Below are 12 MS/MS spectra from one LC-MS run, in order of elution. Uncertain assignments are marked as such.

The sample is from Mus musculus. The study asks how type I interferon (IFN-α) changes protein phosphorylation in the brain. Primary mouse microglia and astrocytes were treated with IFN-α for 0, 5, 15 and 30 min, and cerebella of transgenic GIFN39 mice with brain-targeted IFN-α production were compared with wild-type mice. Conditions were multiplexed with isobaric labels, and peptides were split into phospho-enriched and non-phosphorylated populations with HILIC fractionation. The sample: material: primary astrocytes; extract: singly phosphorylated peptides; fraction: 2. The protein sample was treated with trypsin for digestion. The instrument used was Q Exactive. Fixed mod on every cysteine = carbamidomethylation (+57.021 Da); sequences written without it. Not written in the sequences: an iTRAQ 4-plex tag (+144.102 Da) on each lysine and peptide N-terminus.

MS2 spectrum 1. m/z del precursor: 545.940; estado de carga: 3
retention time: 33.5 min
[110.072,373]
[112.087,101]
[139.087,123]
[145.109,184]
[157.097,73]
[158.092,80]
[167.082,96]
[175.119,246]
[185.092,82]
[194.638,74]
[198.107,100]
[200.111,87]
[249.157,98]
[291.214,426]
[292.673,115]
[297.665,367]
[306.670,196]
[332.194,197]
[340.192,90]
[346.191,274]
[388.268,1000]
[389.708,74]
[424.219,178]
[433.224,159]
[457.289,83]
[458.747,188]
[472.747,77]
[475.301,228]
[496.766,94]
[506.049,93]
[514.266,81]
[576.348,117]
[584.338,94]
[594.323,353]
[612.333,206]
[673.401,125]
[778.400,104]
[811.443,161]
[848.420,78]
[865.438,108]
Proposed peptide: RHSS[Phospho]PSSPTSPK (moderate); or RHSSPS[Phospho]SPTSPK (very low); or RHSSPSS[Phospho]PTSPK (very low)
Fragment matches, taking the likeliest candidate:
[110.072,373] [imm. H]
[112.087,101] [imm. R-NH3]
[139.087,123] [none]
[145.109,184] [intact tag]
[157.097,73] [int(PS-CO)]
[158.092,80] [none]
[167.082,96] [int(PS-H2O)]
[175.119,246] [none]
[185.092,82] [int(PS)]
[194.638,74] [y2++]
[198.107,100] [none]
[200.111,87] [none]
[249.157,98] [none]
[291.214,426] [y1]
[292.673,115] [none]
[297.665,367] [b4-H3PO4++]
[306.670,196] [none]
[332.194,197] [none]
[340.192,90] [none]
[346.191,274] [b5-H3PO4++]
[388.268,1000] [y2]
[389.708,74] [b6-H3PO4++]
[424.219,178] [none]
[433.224,159] [b7-H3PO4++]
[457.289,83] [y3-H2O]
[458.747,188] [none]
[472.747,77] [none]
[475.301,228] [y3]
[496.766,94] [none]
[506.049,93] [none]
[514.266,81] [none]
[576.348,117] [y4]
[584.338,94] [none]
[594.323,353] [b4-H3PO4]
[612.333,206] [none]
[673.401,125] [y5]
[778.400,104] [none]
[811.443,161] [none]
[848.420,78] [none]
[865.438,108] [b7-H3PO4]

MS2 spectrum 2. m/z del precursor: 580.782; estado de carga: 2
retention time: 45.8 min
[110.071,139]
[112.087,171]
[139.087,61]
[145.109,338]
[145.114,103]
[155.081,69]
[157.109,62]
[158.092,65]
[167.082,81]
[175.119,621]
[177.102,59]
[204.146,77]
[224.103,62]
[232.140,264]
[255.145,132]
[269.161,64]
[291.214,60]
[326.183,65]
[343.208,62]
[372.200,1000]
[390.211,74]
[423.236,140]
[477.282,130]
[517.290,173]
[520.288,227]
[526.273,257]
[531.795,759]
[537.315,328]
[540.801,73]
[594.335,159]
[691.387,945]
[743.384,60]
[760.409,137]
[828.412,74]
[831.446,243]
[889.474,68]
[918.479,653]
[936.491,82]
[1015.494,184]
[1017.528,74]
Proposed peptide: SAS[Phospho]PGPPPAR (very high)
Fragment matches:
[110.071,139] [none]
[112.087,171] [imm. R-NH3]
[139.087,61] [none]
[145.109,338] [intact tag]
[145.114,103] [none]
[155.081,69] [int(PG)]
[157.109,62] [y1-H2O]
[158.092,65] [y1-NH3]
[167.082,81] [none]
[175.119,621] [y1]
[177.102,59] [none]
[204.146,77] [a1]
[224.103,62] [none]
[232.140,264] [b1]
[255.145,132] [none]
[269.161,64] [y5++]
[291.214,60] [none]
[326.183,65] [y3-NH3]
[343.208,62] [y3]
[372.200,1000] [b3-H3PO4]
[390.211,74] [none]
[423.236,140] [y4-NH3]
[477.282,130] [none]
[517.290,173] [none]
[520.288,227] [y5-NH3]
[526.273,257] [b5-H3PO4]
[531.795,759] [precursor-H3PO4++]
[537.315,328] [y5]
[540.801,73] [none]
[594.335,159] [y6]
[691.387,945] [y7]
[743.384,60] [none]
[760.409,137] [y8-H3PO4]
[828.412,74] [none]
[831.446,243] [y9-H3PO4]
[889.474,68] [none]
[918.479,653] [none]
[936.491,82] [none]
[1015.494,184] [none]
[1017.528,74] [none]

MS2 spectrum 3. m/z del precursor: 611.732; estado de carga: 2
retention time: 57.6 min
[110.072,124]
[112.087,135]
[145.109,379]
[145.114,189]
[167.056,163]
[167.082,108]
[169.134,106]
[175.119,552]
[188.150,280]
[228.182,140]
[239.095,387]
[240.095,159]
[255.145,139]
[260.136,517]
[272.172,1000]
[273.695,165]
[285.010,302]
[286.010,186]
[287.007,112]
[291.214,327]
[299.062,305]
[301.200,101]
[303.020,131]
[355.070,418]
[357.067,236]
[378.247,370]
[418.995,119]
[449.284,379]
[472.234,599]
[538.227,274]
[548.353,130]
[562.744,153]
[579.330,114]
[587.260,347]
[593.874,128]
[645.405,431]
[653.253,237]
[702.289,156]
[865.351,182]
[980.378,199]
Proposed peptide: DYDDMS[Phospho]PR (very high)
Fragment matches:
[110.072,124] [none]
[112.087,135] [imm. R-NH3]
[145.109,379] [intact tag]
[145.114,189] [none]
[167.056,163] [none]
[167.082,108] [none]
[169.134,106] [none]
[175.119,552] [y1]
[188.150,280] [none]
[228.182,140] [none]
[239.095,387] [none]
[240.095,159] [none]
[255.145,139] [y2-NH3]
[260.136,517] [b1]
[272.172,1000] [y2]
[273.695,165] [none]
[285.010,302] [none]
[286.010,186] [none]
[287.007,112] [none]
[291.214,327] [none]
[299.062,305] [none]
[301.200,101] [none]
[303.020,131] [none]
[355.070,418] [none]
[357.067,236] [none]
[378.247,370] [none]
[418.995,119] [none]
[449.284,379] [none]
[472.234,599] [y4-H3PO4]
[538.227,274] [b3]
[548.353,130] [none]
[562.744,153] [precursor-H3PO4++]
[579.330,114] [none]
[587.260,347] [y5-H3PO4]
[593.874,128] [none]
[645.405,431] [none]
[653.253,237] [b4]
[702.289,156] [y6-H3PO4]
[865.351,182] [y7-H3PO4]
[980.378,199] [none]

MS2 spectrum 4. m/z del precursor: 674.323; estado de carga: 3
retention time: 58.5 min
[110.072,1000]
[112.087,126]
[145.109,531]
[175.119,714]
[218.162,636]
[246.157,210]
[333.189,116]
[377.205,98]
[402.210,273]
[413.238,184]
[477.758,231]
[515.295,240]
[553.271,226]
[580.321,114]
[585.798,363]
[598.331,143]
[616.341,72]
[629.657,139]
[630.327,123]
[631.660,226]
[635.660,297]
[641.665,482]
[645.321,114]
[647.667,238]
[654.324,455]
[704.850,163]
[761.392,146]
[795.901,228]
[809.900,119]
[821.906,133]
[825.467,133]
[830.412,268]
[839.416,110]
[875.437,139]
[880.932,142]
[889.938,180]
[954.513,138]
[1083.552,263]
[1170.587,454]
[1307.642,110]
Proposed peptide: TSS[Phospho]LTHSEEKSSGFR (very high)
Fragment matches:
[110.072,1000] [imm. H]
[112.087,126] [imm. R-NH3]
[145.109,531] [intact tag]
[175.119,714] [y1]
[218.162,636] [a1]
[246.157,210] [b1]
[333.189,116] [b2]
[377.205,98] [b6-H3PO4++]
[402.210,273] [b3-H3PO4]
[413.238,184] [y6++]
[477.758,231] [y7++]
[515.295,240] [b4-H3PO4]
[553.271,226] [y5]
[580.321,114] [none]
[585.798,363] [y9++]
[598.331,143] [none]
[616.341,72] [b5-H3PO4]
[629.657,139] [none]
[630.327,123] [none]
[631.660,226] [none]
[635.660,297] [none]
[641.665,482] [precursor-H3PO4+++]
[645.321,114] [y10-H2O++]
[647.667,238] [none]
[654.324,455] [y10++]
[704.850,163] [y11++]
[761.392,146] [y12++]
[795.901,228] [y13-H3PO4++]
[809.900,119] [none]
[821.906,133] [none]
[825.467,133] [y6]
[830.412,268] [none]
[839.416,110] [y14-H3PO4++]
[875.437,139] [none]
[880.932,142] [none]
[889.938,180] [none]
[954.513,138] [y7]
[1083.552,263] [y8]
[1170.587,454] [y9]
[1307.642,110] [y10]

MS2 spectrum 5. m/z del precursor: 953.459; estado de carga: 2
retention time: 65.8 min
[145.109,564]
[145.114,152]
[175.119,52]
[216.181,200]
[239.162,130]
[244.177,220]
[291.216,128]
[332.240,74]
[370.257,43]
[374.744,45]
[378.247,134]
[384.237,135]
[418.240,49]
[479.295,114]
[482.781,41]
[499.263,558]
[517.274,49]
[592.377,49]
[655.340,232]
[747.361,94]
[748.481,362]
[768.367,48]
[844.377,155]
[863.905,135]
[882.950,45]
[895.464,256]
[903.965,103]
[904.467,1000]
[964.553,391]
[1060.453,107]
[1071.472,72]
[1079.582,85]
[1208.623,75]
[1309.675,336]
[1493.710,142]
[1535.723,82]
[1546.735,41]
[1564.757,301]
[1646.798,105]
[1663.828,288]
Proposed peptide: VAS[Phospho]DTEDTDRITSK (very high)
Fragment matches:
[145.109,564] [intact tag]
[145.114,152] [none]
[175.119,52] [none]
[216.181,200] [a1]
[239.162,130] [none]
[244.177,220] [b1]
[291.216,128] [y1]
[332.240,74] [none]
[370.257,43] [none]
[374.744,45] [none]
[378.247,134] [y2]
[384.237,135] [b3-H3PO4]
[418.240,49] [none]
[479.295,114] [y3]
[482.781,41] [y7++]
[499.263,558] [b4-H3PO4]
[517.274,49] [none]
[592.377,49] [y4]
[655.340,232] [y10++]
[747.361,94] [y12-H3PO4++]
[748.481,362] [y5]
[768.367,48] [none]
[844.377,155] [b7-H3PO4]
[863.905,135] [none]
[882.950,45] [none]
[895.464,256] [none]
[903.965,103] [none]
[904.467,1000] [precursor-H3PO4++]
[964.553,391] [y7]
[1060.453,107] [b9-H3PO4]
[1071.472,72] [none]
[1079.582,85] [y8]
[1208.623,75] [y9]
[1309.675,336] [y10]
[1493.710,142] [y12-H3PO4]
[1535.723,82] [none]
[1546.735,41] [none]
[1564.757,301] [y13-H3PO4]
[1646.798,105] [none]
[1663.828,288] [none]

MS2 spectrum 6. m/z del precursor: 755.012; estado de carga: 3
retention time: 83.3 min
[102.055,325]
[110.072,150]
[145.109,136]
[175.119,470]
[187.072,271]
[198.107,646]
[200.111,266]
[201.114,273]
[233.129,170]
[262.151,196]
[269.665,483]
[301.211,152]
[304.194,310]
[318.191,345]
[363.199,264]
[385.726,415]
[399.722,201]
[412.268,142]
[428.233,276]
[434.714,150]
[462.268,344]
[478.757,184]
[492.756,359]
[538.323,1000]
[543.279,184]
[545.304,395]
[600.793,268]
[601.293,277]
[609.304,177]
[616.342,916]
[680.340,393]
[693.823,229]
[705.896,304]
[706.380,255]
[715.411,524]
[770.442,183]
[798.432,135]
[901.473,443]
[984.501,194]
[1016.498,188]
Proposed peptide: RPAS[Phospho]PYGETDGEVAM[Oxidation]VTSR (very high)
Fragment matches:
[102.055,325] [imm. E]
[110.072,150] [none]
[145.109,136] [intact tag]
[175.119,470] [y1]
[187.072,271] [int(GE)]
[198.107,646] [none]
[200.111,266] [none]
[201.114,273] [none]
[233.129,170] [none]
[262.151,196] [y2]
[269.665,483] [b4-H3PO4++]
[301.211,152] [b1]
[304.194,310] [none]
[318.191,345] [b5-H3PO4++]
[363.199,264] [y3]
[385.726,415] [none]
[399.722,201] [b6-H3PO4++]
[412.268,142] [none]
[428.233,276] [b7-H3PO4++]
[434.714,150] [none]
[462.268,344] [y4]
[478.757,184] [none]
[492.756,359] [b8-H3PO4++]
[538.323,1000] [b4-H3PO4]
[543.279,184] [b9-H3PO4++]
[545.304,395] [y5-CH4SO]
[600.793,268] [b10-H3PO4++]
[601.293,277] [b10-H3PO4++ iso1]
[609.304,177] [y5]
[616.342,916] [y6-CH4SO]
[680.340,393] [y6]
[693.823,229] [b12-H3PO4++]
[705.896,304] [none]
[706.380,255] [none]
[715.411,524] [y7-CH4SO]
[770.442,183] [none]
[798.432,135] [b6-H3PO4]
[901.473,443] [y9-CH4SO]
[984.501,194] [b8-H3PO4]
[1016.498,188] [y10-CH4SO]

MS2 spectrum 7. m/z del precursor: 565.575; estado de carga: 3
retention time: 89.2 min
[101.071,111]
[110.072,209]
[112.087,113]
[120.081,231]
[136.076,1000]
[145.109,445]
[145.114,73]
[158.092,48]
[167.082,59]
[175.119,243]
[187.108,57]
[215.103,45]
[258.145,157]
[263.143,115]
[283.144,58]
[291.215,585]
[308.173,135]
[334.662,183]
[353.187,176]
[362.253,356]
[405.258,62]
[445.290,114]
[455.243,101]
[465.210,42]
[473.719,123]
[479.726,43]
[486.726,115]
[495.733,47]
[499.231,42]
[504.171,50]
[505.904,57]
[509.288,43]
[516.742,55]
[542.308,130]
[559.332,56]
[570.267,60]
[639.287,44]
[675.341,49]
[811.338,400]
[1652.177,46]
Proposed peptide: YFDS[Phospho]GDYNM[Oxidation]AK (very high)
Fragment matches:
[101.071,111] [none]
[110.072,209] [none]
[112.087,113] [none]
[120.081,231] [imm. F]
[136.076,1000] [imm. Y]
[145.109,445] [intact tag]
[145.114,73] [none]
[158.092,48] [none]
[167.082,59] [none]
[175.119,243] [none]
[187.108,57] [none]
[215.103,45] [none]
[258.145,157] [none]
[263.143,115] [none]
[283.144,58] [none]
[291.215,585] [y1]
[308.173,135] [b1]
[334.662,183] [none]
[353.187,176] [none]
[362.253,356] [y2]
[405.258,62] [none]
[445.290,114] [y3-CH4SO]
[455.243,101] [b2]
[465.210,42] [none]
[473.719,123] [none]
[479.726,43] [y7++]
[486.726,115] [none]
[495.733,47] [none]
[499.231,42] [none]
[504.171,50] [none]
[505.904,57] [none]
[509.288,43] [y3]
[516.742,55] [none]
[542.308,130] [none]
[559.332,56] [y4-CH4SO]
[570.267,60] [b3]
[639.287,44] [b4-H3PO4]
[675.341,49] [none]
[811.338,400] [b6-H3PO4]
[1652.177,46] [none]

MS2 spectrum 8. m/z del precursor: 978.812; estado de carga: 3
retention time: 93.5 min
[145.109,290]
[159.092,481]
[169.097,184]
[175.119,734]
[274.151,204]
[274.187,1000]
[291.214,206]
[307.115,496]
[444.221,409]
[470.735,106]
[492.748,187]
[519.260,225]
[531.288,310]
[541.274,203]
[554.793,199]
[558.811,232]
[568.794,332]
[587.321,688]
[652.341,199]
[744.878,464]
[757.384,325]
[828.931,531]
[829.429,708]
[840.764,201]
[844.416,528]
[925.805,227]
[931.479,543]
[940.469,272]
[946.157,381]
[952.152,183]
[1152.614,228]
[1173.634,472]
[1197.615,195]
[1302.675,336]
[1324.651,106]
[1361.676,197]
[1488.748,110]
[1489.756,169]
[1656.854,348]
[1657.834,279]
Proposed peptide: ETS[Phospho]PTRGEPVPAWEGKSPEQEVR (moderate); or ETSPT[Phospho]RGEPVPAWEGKSPEQEVR (very low); or ET[Phospho]SPTRGEPVPAWEGKSPEQEVR (very low)
Fragment matches, taking the likeliest candidate:
[145.109,290] [intact tag]
[159.092,481] [imm. W]
[169.097,184] [int(PA)]
[175.119,734] [y1]
[274.151,204] [b1]
[274.187,1000] [y2]
[291.214,206] [none]
[307.115,496] [none]
[444.221,409] [b3-H3PO4]
[470.735,106] [none]
[492.748,187] [b8-H3PO4++]
[519.260,225] [none]
[531.288,310] [y4]
[541.274,203] [b4-H3PO4]
[554.793,199] [none]
[558.811,232] [y8++]
[568.794,332] [none]
[587.321,688] [y9++]
[652.341,199] [none]
[744.878,464] [y11++]
[757.384,325] [y6]
[828.931,531] [y13++]
[829.429,708] [y13++ iso1]
[840.764,201] [none]
[844.416,528] [y7]
[925.805,227] [none]
[931.479,543] [none]
[940.469,272] [none]
[946.157,381] [precursor-H3PO4+++]
[952.152,183] [none]
[1152.614,228] [none]
[1173.634,472] [y9]
[1197.615,195] [none]
[1302.675,336] [y10]
[1324.651,106] [none]
[1361.676,197] [none]
[1488.748,110] [y11]
[1489.756,169] [y11 iso1]
[1656.854,348] [y13]
[1657.834,279] [none]

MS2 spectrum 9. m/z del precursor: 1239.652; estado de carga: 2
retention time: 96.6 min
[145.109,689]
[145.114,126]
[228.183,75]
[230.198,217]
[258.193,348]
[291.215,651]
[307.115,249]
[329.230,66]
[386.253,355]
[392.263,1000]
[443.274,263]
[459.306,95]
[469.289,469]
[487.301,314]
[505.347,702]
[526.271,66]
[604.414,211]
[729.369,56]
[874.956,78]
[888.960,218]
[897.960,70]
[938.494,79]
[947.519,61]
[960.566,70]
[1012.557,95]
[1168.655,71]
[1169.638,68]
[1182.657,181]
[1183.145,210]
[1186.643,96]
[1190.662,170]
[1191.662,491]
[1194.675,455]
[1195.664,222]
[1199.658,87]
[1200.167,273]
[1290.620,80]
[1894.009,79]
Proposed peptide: IAGTPGTGGRLS[Phospho]PENNQVLTK (high)
Fragment matches:
[145.109,689] [intact tag]
[145.114,126] [none]
[228.183,75] [none]
[230.198,217] [a1]
[258.193,348] [b1]
[291.215,651] [y1]
[307.115,249] [none]
[329.230,66] [b2]
[386.253,355] [b3]
[392.263,1000] [y2]
[443.274,263] [none]
[459.306,95] [a4]
[469.289,469] [b4-H2O]
[487.301,314] [b4]
[505.347,702] [y3]
[526.271,66] [int(PGTGGR)]
[604.414,211] [y4]
[729.369,56] [none]
[874.956,78] [none]
[888.960,218] [b17-H3PO4++]
[897.960,70] [none]
[938.494,79] [b18-H3PO4++]
[947.519,61] [y17-H3PO4++]
[960.566,70] [y7]
[1012.557,95] [b10]
[1168.655,71] [y9-H2O]
[1169.638,68] [y9-NH3]
[1182.657,181] [none]
[1183.145,210] [none]
[1186.643,96] [y9]
[1190.662,170] [precursor-H3PO4++]
[1191.662,491] [none]
[1194.675,455] [b12-H3PO4]
[1195.664,222] [none]
[1199.658,87] [none]
[1200.167,273] [none]
[1290.620,80] [none]
[1894.009,79] [y17-H3PO4]

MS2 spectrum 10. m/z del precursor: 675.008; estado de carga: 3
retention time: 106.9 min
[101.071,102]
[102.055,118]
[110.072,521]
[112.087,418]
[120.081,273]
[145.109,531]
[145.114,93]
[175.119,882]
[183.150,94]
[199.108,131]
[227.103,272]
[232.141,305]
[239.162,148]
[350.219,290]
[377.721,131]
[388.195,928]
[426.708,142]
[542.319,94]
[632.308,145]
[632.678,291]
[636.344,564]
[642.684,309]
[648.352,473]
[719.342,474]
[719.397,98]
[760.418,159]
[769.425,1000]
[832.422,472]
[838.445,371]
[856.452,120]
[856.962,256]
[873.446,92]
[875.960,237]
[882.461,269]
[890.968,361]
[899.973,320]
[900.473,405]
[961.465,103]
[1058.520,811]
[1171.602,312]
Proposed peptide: SSS[Phospho]PIRLPEISGGQTNR (high); or SS[Phospho]SPIRLPEISGGQTNR (very low)
Fragment matches, taking the likeliest candidate:
[101.071,102] [imm. Q]
[102.055,118] [imm. E]
[110.072,521] [none]
[112.087,418] [imm. R-NH3]
[120.081,273] [none]
[145.109,531] [intact tag]
[145.114,93] [none]
[175.119,882] [y1]
[183.150,94] [none]
[199.108,131] [int(PE-CO)]
[227.103,272] [int(PE)]
[232.141,305] [b1]
[239.162,148] [none]
[350.219,290] [none]
[377.721,131] [b6-H3PO4++]
[388.195,928] [b3-H3PO4]
[426.708,142] [b6++]
[542.319,94] [none]
[632.308,145] [y6]
[632.678,291] [none]
[636.344,564] [none]
[642.684,309] [none]
[648.352,473] [none]
[719.342,474] [y7]
[719.397,98] [none]
[760.418,159] [y14-H2O++]
[769.425,1000] [y14++]
[832.422,472] [y8]
[838.445,371] [none]
[856.452,120] [none]
[856.962,256] [none]
[873.446,92] [none]
[875.960,237] [b16-H3PO4++]
[882.461,269] [none]
[890.968,361] [none]
[899.973,320] [none]
[900.473,405] [none]
[961.465,103] [y9]
[1058.520,811] [y10]
[1171.602,312] [y11]

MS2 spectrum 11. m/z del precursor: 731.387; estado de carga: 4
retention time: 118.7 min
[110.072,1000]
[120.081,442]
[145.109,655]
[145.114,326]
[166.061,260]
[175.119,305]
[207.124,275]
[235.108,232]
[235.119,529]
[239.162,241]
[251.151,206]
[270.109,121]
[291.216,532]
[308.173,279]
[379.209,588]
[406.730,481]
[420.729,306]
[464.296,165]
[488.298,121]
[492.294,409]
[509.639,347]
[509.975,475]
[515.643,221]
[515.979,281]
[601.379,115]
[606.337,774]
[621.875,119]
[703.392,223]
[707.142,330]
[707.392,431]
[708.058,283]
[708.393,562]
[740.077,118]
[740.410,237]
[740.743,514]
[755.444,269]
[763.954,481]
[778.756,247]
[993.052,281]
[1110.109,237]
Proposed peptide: YAINPHLTEDQRFPQLRLS[Phospho]QK (very high)
Fragment matches:
[110.072,1000] [imm. H]
[120.081,442] [imm. F]
[145.109,655] [intact tag]
[145.114,326] [none]
[166.061,260] [none]
[175.119,305] [none]
[207.124,275] [int(PH-CO)]
[235.108,232] [none]
[235.119,529] [int(PH)]
[239.162,241] [none]
[251.151,206] [int(HL)]
[270.109,121] [none]
[291.216,532] [y1]
[308.173,279] [b1]
[379.209,588] [b2]
[406.730,481] [none]
[420.729,306] [b6++]
[464.296,165] [a3]
[488.298,121] [y3-H3PO4]
[492.294,409] [b3]
[509.639,347] [none]
[509.975,475] [none]
[515.643,221] [none]
[515.979,281] [none]
[601.379,115] [y4-H3PO4]
[606.337,774] [b4]
[621.875,119] [y9-H3PO4++]
[703.392,223] [b5]
[707.142,330] [none]
[707.392,431] [none]
[708.058,283] [none]
[708.393,562] [none]
[740.077,118] [none]
[740.410,237] [y10-NH3++]
[740.743,514] [none]
[755.444,269] [none]
[763.954,481] [y11-H3PO4++]
[778.756,247] [none]
[993.052,281] [y15-H3PO4++]
[1110.109,237] [y17-H3PO4++]

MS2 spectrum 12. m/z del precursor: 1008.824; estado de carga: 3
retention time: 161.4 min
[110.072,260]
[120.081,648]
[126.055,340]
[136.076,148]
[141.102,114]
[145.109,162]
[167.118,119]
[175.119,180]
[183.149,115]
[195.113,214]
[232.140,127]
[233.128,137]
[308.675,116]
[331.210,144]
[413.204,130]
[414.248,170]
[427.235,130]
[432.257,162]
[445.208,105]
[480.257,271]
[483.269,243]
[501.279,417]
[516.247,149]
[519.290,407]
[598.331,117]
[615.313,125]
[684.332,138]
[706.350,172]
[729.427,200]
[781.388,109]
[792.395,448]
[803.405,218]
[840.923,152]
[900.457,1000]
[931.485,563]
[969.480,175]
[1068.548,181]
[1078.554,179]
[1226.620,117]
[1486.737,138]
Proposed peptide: SVTSPISDFPAPPPYSAVS[Phospho]PPPEAFSR (very high)
Fragment matches:
[110.072,260] [none]
[120.081,648] [imm. F]
[126.055,340] [none]
[136.076,148] [imm. Y]
[141.102,114] [none]
[145.109,162] [intact tag]
[167.118,119] [int(PP-CO)]
[175.119,180] [y1]
[183.149,115] [none]
[195.113,214] [int(PP)]
[232.140,127] [b1]
[233.128,137] [none]
[308.675,116] [none]
[331.210,144] [b2]
[413.204,130] [int(PISD)]
[414.248,170] [b3-H2O]
[427.235,130] [none]
[432.257,162] [b3]
[445.208,105] [int(PPYS)]
[480.257,271] [y4]
[483.269,243] [none]
[501.279,417] [b4-H2O]
[516.247,149] [int(PPYSA)]
[519.290,407] [b4]
[598.331,117] [b5-H2O]
[615.313,125] [int(PPYSAV)]
[684.332,138] [none]
[706.350,172] [y6]
[729.427,200] [b6]
[781.388,109] [none]
[792.395,448] [y15-H3PO4++]
[803.405,218] [y7]
[840.923,152] [y16-H3PO4++]
[900.457,1000] [y8]
[931.485,563] [b8]
[969.480,175] [y9-H3PO4]
[1068.548,181] [y10-H3PO4]
[1078.554,179] [b9]
[1226.620,117] [y12-H3PO4]
[1486.737,138] [y14-H3PO4]